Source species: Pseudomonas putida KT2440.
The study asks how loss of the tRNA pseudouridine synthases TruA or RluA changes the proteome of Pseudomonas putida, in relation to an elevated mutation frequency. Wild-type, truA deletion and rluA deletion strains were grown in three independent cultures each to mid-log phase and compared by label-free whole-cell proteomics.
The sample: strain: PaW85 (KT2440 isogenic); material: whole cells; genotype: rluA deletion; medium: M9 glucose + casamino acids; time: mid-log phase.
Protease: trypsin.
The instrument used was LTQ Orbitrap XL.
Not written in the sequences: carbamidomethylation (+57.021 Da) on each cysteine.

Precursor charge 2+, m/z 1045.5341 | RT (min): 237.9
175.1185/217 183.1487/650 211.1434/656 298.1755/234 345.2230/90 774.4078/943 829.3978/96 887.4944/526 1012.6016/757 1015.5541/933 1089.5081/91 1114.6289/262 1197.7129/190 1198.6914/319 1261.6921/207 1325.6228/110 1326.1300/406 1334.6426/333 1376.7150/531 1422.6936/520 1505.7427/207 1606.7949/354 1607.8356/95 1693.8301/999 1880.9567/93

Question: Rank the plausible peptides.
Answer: LPSVSTEDFVQISENVLGR
Confidence: probable

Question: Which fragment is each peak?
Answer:
175.1185	y1
183.1487	a2
211.1434	b2
298.1755	b3
345.2230	y3
774.4078	y7
829.3978	b8
887.4944	y8
1015.5541	y9
1114.6289	y10
1261.6921	y11
1376.7150	y12
1505.7427	y13
1606.7949	y14
1693.8301	y15

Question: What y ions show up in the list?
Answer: y1, y3, y7, y8, y9, y10, y11, y12, y13, y14 and y15.

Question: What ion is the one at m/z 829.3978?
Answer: The identity of the m/z 829.3978 peak is b8: the first 8 residues (LPSVSTED), charge 1+.

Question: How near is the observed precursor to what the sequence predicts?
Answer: Expected m/z 1045.5419; deviation -7.4 ppm.

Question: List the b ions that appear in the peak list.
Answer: b2, b3 and b8.